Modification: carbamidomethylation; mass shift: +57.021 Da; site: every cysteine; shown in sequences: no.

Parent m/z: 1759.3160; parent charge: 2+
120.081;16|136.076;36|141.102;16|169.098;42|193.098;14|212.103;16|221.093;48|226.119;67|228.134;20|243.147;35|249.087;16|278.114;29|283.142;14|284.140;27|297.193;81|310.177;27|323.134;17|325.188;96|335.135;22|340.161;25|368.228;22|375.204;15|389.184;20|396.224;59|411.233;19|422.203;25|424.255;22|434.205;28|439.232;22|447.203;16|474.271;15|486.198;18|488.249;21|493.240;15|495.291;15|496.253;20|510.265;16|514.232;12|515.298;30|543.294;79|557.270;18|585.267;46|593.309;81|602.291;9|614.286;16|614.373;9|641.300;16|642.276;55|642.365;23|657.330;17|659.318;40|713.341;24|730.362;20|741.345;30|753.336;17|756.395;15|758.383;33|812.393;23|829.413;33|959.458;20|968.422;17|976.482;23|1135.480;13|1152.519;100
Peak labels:
310.177  y2
496.253  y3
593.309  y4
753.336  y5
968.422  y7
1152.519  y9
434.205  b4
602.291  b6
659.318  b7
758.383  b8
829.413  b9
976.482  b10
1135.480  y9-NH3
514.232  b5-NH3
585.267  b6-NH3
641.300  b7-H2O
642.276  b7-NH3
741.345  b8-NH3
812.393  b9-NH3
959.458  b10-NH3
226.119  internal PAG
228.134  internal AGV
283.142  internal NPA
325.188  internal PAGV
335.135  internal GYN
340.161  internal NPAG
375.204  internal GVAF
396.224  internal PAGVA
447.203  internal PWY
543.294  internal PAGVAF
120.081  Imm-F
136.076  Imm-Y
Plausible peptides: {"VGYNPAGVAFVPISGFNGDNM[Oxidation]LEPSTNCPWYK": "90%"}
Modifications: oxidation on M21
Chemical formula: C159H229N39O48S2
Calculated monoisotopic mass: 3516.6119 Da
Mass error: +1.6 ppm
Matched intensity: 60%
Cleavages seen: 12 of 31
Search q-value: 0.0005
Protein: Elongation factor 1-alpha (tef-1, Q01372)
Protein's organism: Neurospora crassa
Observed mass: 3516.617 Da
Order taken from the database: V1-N4, P5-A6, V11-E23, P24-S25, T26-N27, Y31-K32

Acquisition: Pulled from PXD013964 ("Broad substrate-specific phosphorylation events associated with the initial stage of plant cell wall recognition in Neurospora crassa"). Organism of origin: Neurospora crassa. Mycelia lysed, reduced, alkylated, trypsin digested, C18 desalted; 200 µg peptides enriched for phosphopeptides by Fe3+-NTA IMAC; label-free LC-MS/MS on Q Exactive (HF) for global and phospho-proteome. Conditions of this sample: strain: FGSC 2489; genotype: wild type; medium: Vogel's salts, pre-grown on 2% sucrose; treatment: D-xylose; dose: 2 mM; time: 2 minute. Proteins were proteolysed with trypsin.